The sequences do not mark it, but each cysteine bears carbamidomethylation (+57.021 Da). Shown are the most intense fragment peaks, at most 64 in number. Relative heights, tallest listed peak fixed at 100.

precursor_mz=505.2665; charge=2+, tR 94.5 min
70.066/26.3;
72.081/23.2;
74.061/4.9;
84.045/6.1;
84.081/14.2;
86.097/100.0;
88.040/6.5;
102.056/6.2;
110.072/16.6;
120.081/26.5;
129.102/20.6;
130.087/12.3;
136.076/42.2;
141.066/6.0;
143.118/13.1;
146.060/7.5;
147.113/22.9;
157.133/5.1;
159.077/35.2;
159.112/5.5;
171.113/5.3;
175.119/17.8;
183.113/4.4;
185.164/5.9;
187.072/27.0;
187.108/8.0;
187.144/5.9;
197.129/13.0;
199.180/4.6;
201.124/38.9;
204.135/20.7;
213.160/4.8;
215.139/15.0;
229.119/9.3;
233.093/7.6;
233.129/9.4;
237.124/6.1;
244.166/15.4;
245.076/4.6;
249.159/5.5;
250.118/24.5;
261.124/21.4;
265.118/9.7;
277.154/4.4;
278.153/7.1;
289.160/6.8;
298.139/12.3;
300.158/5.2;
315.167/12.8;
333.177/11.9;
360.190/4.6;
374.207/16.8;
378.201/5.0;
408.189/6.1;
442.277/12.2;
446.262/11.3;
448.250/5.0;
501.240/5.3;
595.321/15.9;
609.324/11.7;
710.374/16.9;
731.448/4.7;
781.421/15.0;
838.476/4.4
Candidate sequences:
* DALTYLEGK (firm)
Modified residues: none
Calculated mass: 1008.5128 Da
Precursor error: +5.6 ppm
Intensity explained: 46%
Bond coverage: 7 of 8
From protein: Cell death protein 4 (ced-4, P30429)
Observed mass: 1008.518 Da
Order not shown by the fragments: D1-A2
Ion assignments:
70.066/26.3 "?";
72.081/23.2 "?";
74.061/4.9 "immonium T";
84.045/6.1 "immonium E-H2O";
84.081/14.2 "immonium K-NH3";
86.097/100.0 "immonium L/I";
88.040/6.5 "a(1)";
102.056/6.2 "immonium E";
110.072/16.6 "?";
120.081/26.5 "?";
129.102/20.6 "y(1)-H2O";
130.087/12.3 "y(1)-NH3";
136.076/42.2 "immonium Y";
141.066/6.0 "?";
143.118/13.1 "?";
146.060/7.5 "?";
147.113/22.9 "y(1)";
157.133/5.1 "?";
159.077/35.2 "a(2)";
159.112/5.5 "?";
171.113/5.3 "?";
175.119/17.8 "?";
183.113/4.4 "?";
185.164/5.9 "?";
187.072/27.0 "b(2)";
187.108/8.0 "y(2)-NH3";
187.144/5.9 "?";
197.129/13.0 "?";
199.180/4.6 "?";
201.124/38.9 "?";
204.135/20.7 "y(2)";
213.160/4.8 "?";
215.139/15.0 "?";
229.119/9.3 "?";
233.093/7.6 "?";
233.129/9.4 "?";
237.124/6.1 "?";
244.166/15.4 "?";
245.076/4.6 "?";
249.159/5.5 "?";
250.118/24.5 "?";
261.124/21.4 "?";
265.118/9.7 "?";
277.154/4.4 "?";
278.153/7.1 "?";
289.160/6.8 "?";
298.139/12.3 "?";
300.158/5.2 "b(3)";
315.167/12.8 "y(3)-H2O";
333.177/11.9 "y(3)";
360.190/4.6 "int. LTY-H2O";
374.207/16.8 "?";
378.201/5.0 "int. LTY";
408.189/6.1 "?";
442.277/12.2 "?";
446.262/11.3 "y(4)";
448.250/5.0 "?";
501.240/5.3 "?";
595.321/15.9 "?";
609.324/11.7 "y(5)";
710.374/16.9 "y(6)";
731.448/4.7 "?";
781.421/15.0 "?";
838.476/4.4 "?"

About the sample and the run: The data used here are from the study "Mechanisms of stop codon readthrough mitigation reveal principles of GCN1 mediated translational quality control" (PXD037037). The study covers Caenorhabditis elegans and Homo sapiens. The proteins were cleaved with trypsin. Setup: Q Exactive HF, HCD.